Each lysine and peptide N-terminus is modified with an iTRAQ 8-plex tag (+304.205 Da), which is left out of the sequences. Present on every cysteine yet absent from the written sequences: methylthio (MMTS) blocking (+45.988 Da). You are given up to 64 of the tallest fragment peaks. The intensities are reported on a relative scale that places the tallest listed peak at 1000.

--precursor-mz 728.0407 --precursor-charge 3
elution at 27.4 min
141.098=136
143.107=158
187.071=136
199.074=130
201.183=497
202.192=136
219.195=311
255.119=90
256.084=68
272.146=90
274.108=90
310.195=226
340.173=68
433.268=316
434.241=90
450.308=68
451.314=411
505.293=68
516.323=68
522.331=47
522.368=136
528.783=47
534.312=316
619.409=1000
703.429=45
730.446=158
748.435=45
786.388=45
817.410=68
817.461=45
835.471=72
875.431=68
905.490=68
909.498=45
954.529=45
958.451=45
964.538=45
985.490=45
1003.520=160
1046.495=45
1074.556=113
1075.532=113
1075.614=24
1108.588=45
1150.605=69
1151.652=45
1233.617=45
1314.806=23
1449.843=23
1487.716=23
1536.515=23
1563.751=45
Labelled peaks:
451.31: y1
619.41: y3
835.47: y5
964.54: y6
1108.59: y8
875.43: y15++
433.27: b1
534.31: b2
1003.52: b7
1074.56: b8
730.45: y4-H2O
817.46: y5-H2O
985.49: b7-H2O
187.07: internal AD
Ranked matches:
* QTPADGEASGESEPAK (99%)
Mods: only the fixed ones
Formula: C77[13C]14H148N24[15N]2O35
Monoisotopic mass: 2181.1011 Da
Backbone bonds with an ion: 8 of 15
Source protein: Solute carrier family 12 member 2 (SLC12A2, P55011)
Location: 115-130

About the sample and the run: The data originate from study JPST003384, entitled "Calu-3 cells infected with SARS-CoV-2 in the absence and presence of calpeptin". Derived from Homo sapiens. Sample details: strain: Calu-3; material: cells. Proteolytic enzyme: trypsin. Measurements were performed with TripleTOF 5600 as the instrument.